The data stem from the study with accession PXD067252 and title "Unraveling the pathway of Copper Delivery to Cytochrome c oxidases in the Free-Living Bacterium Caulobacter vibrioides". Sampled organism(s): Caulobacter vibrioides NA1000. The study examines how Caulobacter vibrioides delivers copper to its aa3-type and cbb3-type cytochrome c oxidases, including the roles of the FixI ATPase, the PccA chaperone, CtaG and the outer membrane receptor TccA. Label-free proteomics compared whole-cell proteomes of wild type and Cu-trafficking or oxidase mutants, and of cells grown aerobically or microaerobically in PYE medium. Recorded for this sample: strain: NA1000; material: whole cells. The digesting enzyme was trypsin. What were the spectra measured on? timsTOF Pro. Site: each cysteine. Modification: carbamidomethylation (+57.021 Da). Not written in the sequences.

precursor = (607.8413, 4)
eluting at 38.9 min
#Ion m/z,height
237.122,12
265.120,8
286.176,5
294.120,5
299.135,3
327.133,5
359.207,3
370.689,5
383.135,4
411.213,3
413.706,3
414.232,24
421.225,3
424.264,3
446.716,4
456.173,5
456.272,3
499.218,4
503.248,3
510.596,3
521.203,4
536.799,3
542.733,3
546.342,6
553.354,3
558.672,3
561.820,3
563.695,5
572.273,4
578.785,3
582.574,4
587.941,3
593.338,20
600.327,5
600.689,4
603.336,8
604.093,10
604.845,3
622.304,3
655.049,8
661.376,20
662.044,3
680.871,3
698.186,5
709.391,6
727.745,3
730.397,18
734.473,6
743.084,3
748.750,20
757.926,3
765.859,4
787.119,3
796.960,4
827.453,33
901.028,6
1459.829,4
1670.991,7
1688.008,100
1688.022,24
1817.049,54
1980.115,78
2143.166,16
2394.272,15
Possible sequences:
* ALTYYEPGLRPVLKPHGFLTR, probability 0.90
Precursor error: -2.7 ppm
Explained intensity: 64%
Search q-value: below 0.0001
Source protein: Small ribosomal subunit protein uS9 (rpsI, B8H554)
Residues: 113-133
Measured neutral mass: 2427.336 Da
Residues whose order the peaks leave open: A1-L2, P7-V12, L13-K14, G17-R21
Peak labels: 593.338: y5; 730.397: y6; 827.453: y7; 414.232: y7^2; 1688.008: y15; 1817.049: y16; 1980.115: y17; 2143.166: y18; 748.750: y19^3; 286.176: b3; 680.871: b12^2; 1670.991: y15-17; 603.336: precursor-18^4; 237.122: int TY-28; 265.120: int TY; 327.133: int YY; 424.264: int PGLR; 456.173: int YYE